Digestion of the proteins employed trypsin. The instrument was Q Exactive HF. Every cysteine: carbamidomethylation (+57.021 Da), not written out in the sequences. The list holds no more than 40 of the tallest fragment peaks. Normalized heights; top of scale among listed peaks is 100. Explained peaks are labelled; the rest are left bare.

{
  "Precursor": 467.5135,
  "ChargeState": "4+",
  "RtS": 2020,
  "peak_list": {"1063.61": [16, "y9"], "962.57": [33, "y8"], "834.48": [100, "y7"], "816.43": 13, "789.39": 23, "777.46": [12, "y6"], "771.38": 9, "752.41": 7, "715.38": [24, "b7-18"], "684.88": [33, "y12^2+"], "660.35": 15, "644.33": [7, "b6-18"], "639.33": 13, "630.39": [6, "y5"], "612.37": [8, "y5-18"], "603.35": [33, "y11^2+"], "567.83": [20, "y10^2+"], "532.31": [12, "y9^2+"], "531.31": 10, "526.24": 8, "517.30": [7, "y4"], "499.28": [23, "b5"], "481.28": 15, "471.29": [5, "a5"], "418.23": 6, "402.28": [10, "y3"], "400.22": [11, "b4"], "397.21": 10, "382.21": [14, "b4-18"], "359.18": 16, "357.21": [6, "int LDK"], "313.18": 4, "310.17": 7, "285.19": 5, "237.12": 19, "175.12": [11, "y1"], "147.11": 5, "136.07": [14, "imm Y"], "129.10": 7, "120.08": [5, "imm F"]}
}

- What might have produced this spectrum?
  {"QTVAVYAATKGFLDKVR": "near certain, 99%"}
Likely co-fragmented peptide: KVGDVLEEIEAAK, charge 3, m/z 467.59; its peaks: 147.11 y1, 285.19 b3, 418.23 y4, 531.31 y5, 660.35 y6, 789.39 y7